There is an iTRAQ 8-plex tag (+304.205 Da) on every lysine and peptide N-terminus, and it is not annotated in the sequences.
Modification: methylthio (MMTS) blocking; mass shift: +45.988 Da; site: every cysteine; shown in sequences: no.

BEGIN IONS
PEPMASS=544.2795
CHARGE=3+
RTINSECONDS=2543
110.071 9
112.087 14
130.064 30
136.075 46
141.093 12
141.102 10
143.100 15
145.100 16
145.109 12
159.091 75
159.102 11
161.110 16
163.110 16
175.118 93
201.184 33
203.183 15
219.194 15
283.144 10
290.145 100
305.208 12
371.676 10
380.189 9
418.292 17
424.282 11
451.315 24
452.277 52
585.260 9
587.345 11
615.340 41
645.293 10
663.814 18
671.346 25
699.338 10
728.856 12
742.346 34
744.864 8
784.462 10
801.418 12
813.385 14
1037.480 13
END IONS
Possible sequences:
1. FYWAPTRDDR	0.99
Formula: C68[13C]7H107N20[15N]O20
Precursor mass error: -2.4 ppm
Cleavages seen: 6 of 9
Measured neutral mass: 1629.817 Da
Residues the ladder does not order: P5-D8
Matched peaks: 175.118 y1 +R | 290.145 y2 +D | 380.189 y6 2+ | 452.277 b1 +F | 615.340 b2 +Y | 801.418 b3 +W | 671.346 b8 2+ | 728.856 b9 2+ +D | 645.293 y5-NH3 | 742.346 y6-NH3 | 371.676 y6-NH3 2+ | 813.385 y7-NH3 | 424.282 a1 | 587.345 a2 | 585.260 internal-PTRDD | 112.087 immonium R-NH3 | 136.075 immonium Y | 159.091 immonium W | 305.208 tag ion

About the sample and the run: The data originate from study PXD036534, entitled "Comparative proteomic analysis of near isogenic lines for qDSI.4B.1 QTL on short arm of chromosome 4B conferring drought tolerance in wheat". Sample species: Triticum aestivum. Near-isogenic wheat lines differing at the drought tolerance QTL qDSI.4B.1 on chromosome 4BS (tolerant versus susceptible isolines) were grown under well-watered or drought stress conditions, and flag leaves were sampled 7 days after anthesis. Leaf proteomes were compared by iTRAQ 8-plex labelling to find proteins behind the tolerance, with three biological replicates. Conditions of this sample: strain: near-isogenic line pair qDSI.4B.1-8; material: flag leaf; time: 7 days after anthesis; fraction: 8. The digest was prepared with trypsin. Run on Q Exactive HF.